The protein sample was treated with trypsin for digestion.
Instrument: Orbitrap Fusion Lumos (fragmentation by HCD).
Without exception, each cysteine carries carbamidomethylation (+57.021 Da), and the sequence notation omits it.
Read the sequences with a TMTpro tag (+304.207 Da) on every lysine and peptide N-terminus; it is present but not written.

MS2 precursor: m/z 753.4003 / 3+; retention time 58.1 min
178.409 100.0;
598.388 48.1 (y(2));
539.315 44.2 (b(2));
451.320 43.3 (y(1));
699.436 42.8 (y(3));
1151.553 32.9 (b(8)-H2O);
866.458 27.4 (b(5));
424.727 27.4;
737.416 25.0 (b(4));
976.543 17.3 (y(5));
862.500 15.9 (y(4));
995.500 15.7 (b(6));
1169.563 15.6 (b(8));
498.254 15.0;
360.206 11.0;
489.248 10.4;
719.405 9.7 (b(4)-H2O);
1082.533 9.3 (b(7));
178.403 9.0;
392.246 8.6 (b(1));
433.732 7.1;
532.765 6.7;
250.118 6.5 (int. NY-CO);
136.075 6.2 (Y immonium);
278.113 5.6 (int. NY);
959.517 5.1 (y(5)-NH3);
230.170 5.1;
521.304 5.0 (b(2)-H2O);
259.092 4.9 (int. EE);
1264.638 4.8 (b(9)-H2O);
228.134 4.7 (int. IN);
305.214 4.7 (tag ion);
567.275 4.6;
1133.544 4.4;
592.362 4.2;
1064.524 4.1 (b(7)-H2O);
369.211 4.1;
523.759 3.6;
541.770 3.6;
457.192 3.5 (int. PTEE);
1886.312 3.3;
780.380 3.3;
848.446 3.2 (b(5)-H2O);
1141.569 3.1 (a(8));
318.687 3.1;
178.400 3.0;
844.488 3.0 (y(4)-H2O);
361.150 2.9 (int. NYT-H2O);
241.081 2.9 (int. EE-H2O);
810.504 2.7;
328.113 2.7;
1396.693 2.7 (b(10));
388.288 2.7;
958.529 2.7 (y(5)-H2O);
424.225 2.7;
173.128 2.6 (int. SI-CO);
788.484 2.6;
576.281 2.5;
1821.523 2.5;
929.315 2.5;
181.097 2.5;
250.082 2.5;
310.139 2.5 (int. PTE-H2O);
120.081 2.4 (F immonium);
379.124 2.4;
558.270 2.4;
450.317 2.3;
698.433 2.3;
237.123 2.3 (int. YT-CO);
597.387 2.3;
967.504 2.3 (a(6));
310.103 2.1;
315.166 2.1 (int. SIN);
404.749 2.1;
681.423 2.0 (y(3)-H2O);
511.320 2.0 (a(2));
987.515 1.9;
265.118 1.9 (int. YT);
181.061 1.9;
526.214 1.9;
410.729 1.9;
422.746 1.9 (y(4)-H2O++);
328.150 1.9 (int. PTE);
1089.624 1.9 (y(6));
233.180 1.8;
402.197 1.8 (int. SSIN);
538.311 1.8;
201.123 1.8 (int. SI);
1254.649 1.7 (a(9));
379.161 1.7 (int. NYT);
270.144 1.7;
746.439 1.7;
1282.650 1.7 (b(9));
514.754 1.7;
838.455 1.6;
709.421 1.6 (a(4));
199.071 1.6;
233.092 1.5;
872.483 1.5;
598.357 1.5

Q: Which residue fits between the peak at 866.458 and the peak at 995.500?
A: Here the gap is 129.042, a match for glutamate (E) with its residue mass of 129.043.

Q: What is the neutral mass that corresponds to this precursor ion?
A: Result 2257.179 Da; calc: (m/z − 1.00728) × 3.

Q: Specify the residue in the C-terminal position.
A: K, lysine.

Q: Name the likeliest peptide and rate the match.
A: SFPTEESSINYTFK
Confidence in the match: secure
Alternatives: none

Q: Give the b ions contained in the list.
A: b1, b2, b4, b5, b6, b7, b8, b9 and b10.